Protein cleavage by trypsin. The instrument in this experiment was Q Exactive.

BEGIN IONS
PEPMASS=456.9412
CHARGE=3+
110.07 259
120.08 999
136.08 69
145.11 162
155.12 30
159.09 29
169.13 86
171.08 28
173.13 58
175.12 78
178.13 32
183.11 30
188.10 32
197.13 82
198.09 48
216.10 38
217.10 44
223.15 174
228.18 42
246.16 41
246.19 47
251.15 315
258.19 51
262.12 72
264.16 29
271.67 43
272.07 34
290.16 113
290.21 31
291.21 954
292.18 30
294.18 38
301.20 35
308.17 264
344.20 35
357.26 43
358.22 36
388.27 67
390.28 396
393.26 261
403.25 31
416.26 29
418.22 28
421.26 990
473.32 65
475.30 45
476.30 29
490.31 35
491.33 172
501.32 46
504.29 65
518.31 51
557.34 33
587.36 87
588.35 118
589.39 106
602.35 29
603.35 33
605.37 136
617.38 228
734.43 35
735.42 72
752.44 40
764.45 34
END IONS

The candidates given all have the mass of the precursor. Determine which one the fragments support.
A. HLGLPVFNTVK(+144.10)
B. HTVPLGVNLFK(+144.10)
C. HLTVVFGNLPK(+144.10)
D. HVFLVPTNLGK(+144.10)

A, which is HLGLPVFNTVK(+144.10). For the b and y ions, the match counts are 11 for A, 1 for B, 3 for C and 1 for D.

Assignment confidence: 99%
Labelled peaks:
* 120.08 = Imm-F
* 421.26 = b4+
* 291.21 = y1+
* 390.28 = y2+
* 251.15 = b2+
* 308.17 = b3+
* 393.26 = a4+
* 110.07 = Imm-H
* 617.38 = b6+
* 223.15 = a2+
* 491.33 = y3+
* 145.11 = tag ion
* 605.37 = y4+
* 588.35 = y4-NH3+
* 290.16 = b3-H2O+
* 589.39 = a6+
* 587.36 = y4-H2O+
* 169.13 = int(PV-CO)
* 197.13 = int(PV)
* 262.12 = int(FN)
* 735.42 = y5-NH3+
* 473.32 = y3-H2O+
* 518.31 = b5+
* 198.09 = int(NT-H2O)
* 752.44 = y5+
* 216.10 = int(NT)
* 294.18 = y4-H2O++
* 490.31 = a5+
* 734.43 = y5-H2O+
* 764.45 = b7+
* 188.10 = int(NT-CO)
* 403.25 = b4-H2O+